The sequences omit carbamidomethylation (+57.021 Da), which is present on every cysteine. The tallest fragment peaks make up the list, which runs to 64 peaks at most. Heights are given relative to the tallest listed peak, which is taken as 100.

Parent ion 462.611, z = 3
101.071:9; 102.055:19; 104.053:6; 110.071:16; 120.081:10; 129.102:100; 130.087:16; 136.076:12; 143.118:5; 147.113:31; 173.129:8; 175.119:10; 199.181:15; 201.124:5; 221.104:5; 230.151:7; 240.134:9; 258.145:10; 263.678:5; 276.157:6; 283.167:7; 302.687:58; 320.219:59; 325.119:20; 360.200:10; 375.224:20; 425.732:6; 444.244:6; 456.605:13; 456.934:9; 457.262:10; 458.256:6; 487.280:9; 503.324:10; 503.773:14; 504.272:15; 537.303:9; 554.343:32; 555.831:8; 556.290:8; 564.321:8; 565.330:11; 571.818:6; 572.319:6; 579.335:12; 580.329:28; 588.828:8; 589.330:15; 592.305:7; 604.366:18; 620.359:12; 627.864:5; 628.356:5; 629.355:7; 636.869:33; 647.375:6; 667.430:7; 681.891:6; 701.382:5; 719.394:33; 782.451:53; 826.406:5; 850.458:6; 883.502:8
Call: LIRNGLDTKVEK
How sure: 99%
Alternative assignments: nothing close
Formula: C60H108N18O19
Theoretical neutral mass: 1384.8038 Da
Cleavages seen: 9 of 11
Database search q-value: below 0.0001
Neutral mass: 1384.811 Da
Order not shown by the fragments: R3-G5
Peak identities:
y1-H2O: 129.102
y5²⁺: 302.687
b7: 782.451
y11²⁺: 636.869
y6: 719.394
b5: 554.343
y1: 147.113
y10²⁺: 580.329
y3: 375.224
Imm-E: 102.055
y5: 604.366
y1-NH3: 130.087
a2: 199.181
precursor-H2O³⁺: 456.605
b11²⁺: 620.359
y4: 503.324
y2-H2O: 258.145
y6²⁺: 360.200
precursor-NH3³⁺: 456.934
b8: 883.502
b10²⁺: 555.831
b6: 667.430
internal TK: 230.151
y2: 276.157
y10-NH3²⁺ 13C: 572.319
y10-NH3²⁺: 571.818
internal DTKV: 444.244
y11-NH3²⁺: 628.356
y11-H2O²⁺: 627.864
y6-H2O: 701.382

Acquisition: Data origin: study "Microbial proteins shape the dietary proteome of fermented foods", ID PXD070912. The sample: material: tempeh; extract: SDS lysate, S-Trap tryptic peptides. Proteolysis: trypsin. Instrument: Orbitrap Exploris 480, HCD.